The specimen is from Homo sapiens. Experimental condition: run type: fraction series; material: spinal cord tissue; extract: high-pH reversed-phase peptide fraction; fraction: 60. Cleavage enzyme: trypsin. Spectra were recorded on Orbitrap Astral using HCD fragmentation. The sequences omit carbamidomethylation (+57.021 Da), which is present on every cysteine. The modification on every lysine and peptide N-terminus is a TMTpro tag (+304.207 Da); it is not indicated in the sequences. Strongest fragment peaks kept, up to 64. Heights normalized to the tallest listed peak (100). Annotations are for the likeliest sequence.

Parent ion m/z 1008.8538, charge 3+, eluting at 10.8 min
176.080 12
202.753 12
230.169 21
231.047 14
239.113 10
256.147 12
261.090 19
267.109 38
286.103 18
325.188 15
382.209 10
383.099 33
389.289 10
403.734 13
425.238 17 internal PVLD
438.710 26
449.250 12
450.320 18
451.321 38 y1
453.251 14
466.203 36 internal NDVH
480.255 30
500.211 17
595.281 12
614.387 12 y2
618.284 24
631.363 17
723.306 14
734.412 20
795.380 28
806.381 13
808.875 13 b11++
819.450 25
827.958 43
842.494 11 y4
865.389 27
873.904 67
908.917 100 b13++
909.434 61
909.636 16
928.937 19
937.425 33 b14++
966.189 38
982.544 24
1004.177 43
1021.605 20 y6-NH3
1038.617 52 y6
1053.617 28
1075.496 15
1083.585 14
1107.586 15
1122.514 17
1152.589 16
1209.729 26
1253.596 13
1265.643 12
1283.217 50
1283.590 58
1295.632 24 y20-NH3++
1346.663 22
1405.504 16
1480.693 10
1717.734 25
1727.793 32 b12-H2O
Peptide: IEMEDQTNDVHEAGIPVLDYK
Chance of being right: 0.65